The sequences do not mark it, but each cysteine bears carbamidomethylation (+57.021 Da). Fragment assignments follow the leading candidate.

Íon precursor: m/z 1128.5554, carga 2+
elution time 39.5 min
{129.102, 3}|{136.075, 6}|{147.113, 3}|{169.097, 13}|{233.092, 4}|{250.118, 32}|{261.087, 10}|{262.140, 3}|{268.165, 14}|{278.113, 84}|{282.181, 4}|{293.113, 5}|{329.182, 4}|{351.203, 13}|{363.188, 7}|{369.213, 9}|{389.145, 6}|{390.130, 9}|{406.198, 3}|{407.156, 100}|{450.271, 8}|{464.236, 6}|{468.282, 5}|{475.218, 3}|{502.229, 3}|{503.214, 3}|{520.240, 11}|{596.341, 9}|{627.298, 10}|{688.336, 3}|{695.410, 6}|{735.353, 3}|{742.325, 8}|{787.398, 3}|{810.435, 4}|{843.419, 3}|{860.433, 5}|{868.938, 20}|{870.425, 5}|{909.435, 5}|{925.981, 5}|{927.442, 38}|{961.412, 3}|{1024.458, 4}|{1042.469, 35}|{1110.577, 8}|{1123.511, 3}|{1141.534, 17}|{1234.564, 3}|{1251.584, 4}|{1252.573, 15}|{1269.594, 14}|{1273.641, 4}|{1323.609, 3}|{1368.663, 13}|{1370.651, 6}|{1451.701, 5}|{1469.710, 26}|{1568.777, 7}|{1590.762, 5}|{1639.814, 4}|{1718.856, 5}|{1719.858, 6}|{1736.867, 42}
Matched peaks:
407.16: b3+
278.11: b2+
1736.87: y16+
927.44: y8+
1042.47: y9+
250.12: a2+
1469.71: y13+
868.94: y16++
1141.53: y10+
1252.57: y11-NH3+
268.17: PAV internal
1269.59: y11+
1368.66: y12+
169.10: PA internal
520.24: b4+
627.30: y5+
261.09: b2-NH3+
390.13: b3-NH3+
369.21: PAVT internal
596.34: PAVTVQ internal
742.33: y6+
363.19: y3+
1568.78: y14+
389.15: b3-H2O+
1719.86: y16-NH3+
464.24: y4+
136.08: imm(Y)
870.43: y7+
909.44: y8-H2O+
468.28: PAVTV internal
293.11: YE internal
860.43: y16-NH3++
1718.86: y16-H2O+
1451.70: y13-H2O+
1639.81: y15+
1024.46: y9-H2O+
1251.58: y11-H2O+
329.18: TVQ internal
282.18: LPA internal
787.40: b7+
503.21: b4-NH3+
406.20: YEL internal
502.23: b4-H2O+
688.34: b6+
262.14: y2+
129.10: y1-H2O+
735.35: y13++
147.11: y1+
Best match: NYELPAVTVQVDGKDYTTDK
Reliability: 99%
Close rivals: none close
Formula: C99H154N24O36
Mass error: +0.2 ppm
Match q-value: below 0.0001
Precursor neutral mass: 2255.096 Da

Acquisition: The sample was obtained from Prevotella intermedia ATCC 25611 = DSM 20706. Experimental condition: strain: ATCC 25611. Protein digestion was performed with trypsin. Instrument: Orbitrap Fusion Lumos.